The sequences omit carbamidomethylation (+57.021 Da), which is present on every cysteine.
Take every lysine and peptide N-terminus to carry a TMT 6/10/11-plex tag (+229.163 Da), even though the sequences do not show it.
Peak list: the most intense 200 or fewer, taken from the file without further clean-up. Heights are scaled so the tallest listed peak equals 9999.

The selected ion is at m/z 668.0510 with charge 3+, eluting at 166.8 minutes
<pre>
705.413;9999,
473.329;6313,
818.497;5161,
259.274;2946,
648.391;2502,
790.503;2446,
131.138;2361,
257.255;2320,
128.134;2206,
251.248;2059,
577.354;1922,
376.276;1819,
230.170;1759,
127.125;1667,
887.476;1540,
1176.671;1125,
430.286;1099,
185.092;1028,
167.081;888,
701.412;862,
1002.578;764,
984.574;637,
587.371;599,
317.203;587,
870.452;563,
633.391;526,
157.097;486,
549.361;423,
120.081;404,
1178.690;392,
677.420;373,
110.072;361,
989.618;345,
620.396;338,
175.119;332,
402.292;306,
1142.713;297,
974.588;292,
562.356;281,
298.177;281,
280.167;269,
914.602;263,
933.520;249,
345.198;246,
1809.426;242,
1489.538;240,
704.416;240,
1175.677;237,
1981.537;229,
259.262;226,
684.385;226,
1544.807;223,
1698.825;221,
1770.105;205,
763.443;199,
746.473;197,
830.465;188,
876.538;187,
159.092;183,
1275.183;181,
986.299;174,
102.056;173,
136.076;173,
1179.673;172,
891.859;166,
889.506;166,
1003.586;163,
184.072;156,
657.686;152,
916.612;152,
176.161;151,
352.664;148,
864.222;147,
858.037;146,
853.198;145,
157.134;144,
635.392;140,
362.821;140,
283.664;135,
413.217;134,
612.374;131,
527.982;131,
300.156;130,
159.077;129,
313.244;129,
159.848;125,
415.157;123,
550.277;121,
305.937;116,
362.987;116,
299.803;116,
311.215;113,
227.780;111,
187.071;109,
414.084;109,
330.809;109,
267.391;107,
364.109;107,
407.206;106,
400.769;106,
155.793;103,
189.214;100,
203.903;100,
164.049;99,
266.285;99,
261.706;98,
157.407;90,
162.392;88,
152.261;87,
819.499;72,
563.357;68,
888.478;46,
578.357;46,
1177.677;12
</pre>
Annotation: immonium E = 102.06, immonium F = 120.08, reporter ion = 127.13, reporter ion = 128.13, reporter ion = 131.14, internal-PS-CO = 157.10, internal-GE-CO = 159.08, internal-PS-H2O = 167.08, internal-PS = 185.09, internal-GE = 187.07, tag ion = 230.17, internal-LPS-H2O = 280.17, internal-LPS = 298.18, internal-IGE = 300.16, b1+ = 317.20, y1+ = 376.28, a2+ = 402.29, internal-GENN = 415.16, b2+ = 430.29, y2+ = 473.33, a3+ = 549.36, b3+ = 577.35, b3+ iso1 = 578.36, y3+ = 587.37, a4+ = 620.40, b4+ = 648.39, a5+ = 677.42, y4-NH3+ = 684.39, y4+ = 701.41, b5+ = 705.41, a6+ = 790.50, b6+ = 818.50, b6+ iso1 = 819.50, y6-NH3+ = 870.45, y6+ = 887.48, y6+ iso1 = 888.48, a8+ = 974.59, b8-H2O+ = 984.57, b8+ = 1002.58, b8+ iso1 = 1003.59
Peptide: SLFAGLPSIGENNPK
Match confidence: 99%
Not ruled out: none in contention
Precursor mass error: +0.5 ppm
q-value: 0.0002
From protein: ER-derived vesicles protein (MGAL_10B086862, A0A8B6DHY5)
Location: 141-155
Protein's organism: Mytilus galloprovincialis
Measured neutral mass: 2001.131 Da

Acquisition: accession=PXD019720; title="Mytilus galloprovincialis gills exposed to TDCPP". The sample was prepared from Mytilus galloprovincialis. Experimental condition: run type: fraction series; material: gills; mixed conditions: control, solvent control (acetone) and TDCPP 10 µg/L at 7 and 28 days; extract: high pH reversed-phase peptide fraction; fraction: fraction 7. Enzyme used for proteolysis: trypsin. Acquisition instrument: LTQ Orbitrap Elite.